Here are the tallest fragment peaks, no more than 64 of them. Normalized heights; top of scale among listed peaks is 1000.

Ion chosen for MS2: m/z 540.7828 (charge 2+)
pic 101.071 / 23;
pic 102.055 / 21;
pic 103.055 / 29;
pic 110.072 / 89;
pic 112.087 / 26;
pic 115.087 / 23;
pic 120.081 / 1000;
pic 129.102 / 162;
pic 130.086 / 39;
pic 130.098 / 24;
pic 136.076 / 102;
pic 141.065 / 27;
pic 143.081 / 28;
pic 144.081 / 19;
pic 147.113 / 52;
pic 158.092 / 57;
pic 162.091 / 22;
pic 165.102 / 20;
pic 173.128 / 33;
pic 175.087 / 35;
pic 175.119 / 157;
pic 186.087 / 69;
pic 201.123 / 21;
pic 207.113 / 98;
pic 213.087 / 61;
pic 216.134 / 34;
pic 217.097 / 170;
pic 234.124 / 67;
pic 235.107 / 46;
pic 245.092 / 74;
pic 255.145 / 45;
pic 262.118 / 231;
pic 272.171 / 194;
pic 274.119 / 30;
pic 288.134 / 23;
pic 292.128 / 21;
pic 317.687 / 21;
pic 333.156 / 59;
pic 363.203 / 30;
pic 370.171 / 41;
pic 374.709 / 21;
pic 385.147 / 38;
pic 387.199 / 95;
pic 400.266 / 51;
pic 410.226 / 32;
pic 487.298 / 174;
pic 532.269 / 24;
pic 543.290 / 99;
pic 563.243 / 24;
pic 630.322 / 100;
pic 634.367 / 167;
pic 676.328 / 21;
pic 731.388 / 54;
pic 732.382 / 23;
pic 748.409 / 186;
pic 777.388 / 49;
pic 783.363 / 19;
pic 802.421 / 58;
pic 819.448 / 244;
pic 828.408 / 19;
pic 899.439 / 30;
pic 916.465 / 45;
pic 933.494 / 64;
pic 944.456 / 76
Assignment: FNANFSKPR
Confidence: 99%
Chemical formula: C49H73N15O13; Monoisotopic mass: 1079.5512 Da; Intensity explained: 69%; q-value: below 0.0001; Order taken from the database: none
Annotation:
| m/z | ion |
|---|---|
| 112.087 | immonium R-NH3 |
| 120.081 | immonium F |
| 158.092 | y1-NH3 |
| 175.119 | y1 |
| 186.087 | int(NA) |
| 207.113 | int(FS-CO) |
| 216.134 | int(SK) |
| 217.097 | int(FS-H2O) |
| 234.124 | a2 |
| 235.107 | int(FS) |
| 245.092 | b2-NH3 |
| 255.145 | y2-NH3 |
| 262.118 | b2 |
| 272.171 | y2 |
| 317.687 | y5 2+ |
| 333.156 | b3 |
| 363.203 | int(FSK) |
| 374.709 | y6 2+ |
| 400.266 | y3 |
| 410.226 | y7 2+ |
| 487.298 | y4 |
| 532.269 | prec-NH3 2+ |
| 634.367 | y5 |
| 731.388 | y6-NH3 |
| 748.409 | y6 |
| 802.421 | y7-NH3 |
| 819.448 | y7 |
| 916.465 | y8-NH3 |
| 933.494 | y8 |

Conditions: This one is from Drosophila melanogaster. Enzymatic digestion was performed using trypsin. Acquisition details: instrument Q Exactive, fragmentation HCD.